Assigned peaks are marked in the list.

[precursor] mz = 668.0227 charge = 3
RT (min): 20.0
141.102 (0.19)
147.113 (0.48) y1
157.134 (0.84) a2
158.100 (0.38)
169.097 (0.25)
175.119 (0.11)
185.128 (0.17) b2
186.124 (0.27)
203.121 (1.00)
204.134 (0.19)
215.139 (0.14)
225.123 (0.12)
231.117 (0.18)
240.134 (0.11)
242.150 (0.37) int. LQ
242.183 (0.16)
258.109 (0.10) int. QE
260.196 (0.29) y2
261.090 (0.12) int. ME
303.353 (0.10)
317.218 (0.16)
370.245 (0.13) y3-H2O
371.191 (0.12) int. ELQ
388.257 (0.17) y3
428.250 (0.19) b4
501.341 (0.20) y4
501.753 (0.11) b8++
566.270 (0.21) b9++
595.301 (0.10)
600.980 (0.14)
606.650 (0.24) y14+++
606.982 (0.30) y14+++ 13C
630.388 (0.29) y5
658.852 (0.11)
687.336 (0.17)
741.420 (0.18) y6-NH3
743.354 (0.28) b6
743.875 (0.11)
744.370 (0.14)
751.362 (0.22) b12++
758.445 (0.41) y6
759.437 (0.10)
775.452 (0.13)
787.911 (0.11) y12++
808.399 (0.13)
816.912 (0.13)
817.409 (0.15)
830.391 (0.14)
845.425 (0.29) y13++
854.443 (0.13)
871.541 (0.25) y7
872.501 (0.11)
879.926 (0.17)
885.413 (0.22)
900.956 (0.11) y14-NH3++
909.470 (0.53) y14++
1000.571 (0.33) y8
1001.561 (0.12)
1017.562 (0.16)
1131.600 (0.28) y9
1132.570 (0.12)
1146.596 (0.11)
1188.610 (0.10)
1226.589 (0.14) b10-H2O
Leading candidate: ALKDE[+57.0215]EKMELQEIQLK
Conf.: long shot, 30%
Lower-ranked matches: ALKDEE[+57.0215]KMELQEIQLK [long shot, 30%]; ALKDEEK[+57.0215]MELQEIQLK [long shot, 10%]; anything else [long shot, 30%]
The peaks do not settle the modification site.

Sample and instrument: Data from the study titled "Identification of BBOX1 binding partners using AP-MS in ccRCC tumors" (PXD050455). The sample analysed here came from Homo sapiens. Protease: trypsin. Instrument: Q Exactive HF, HCD.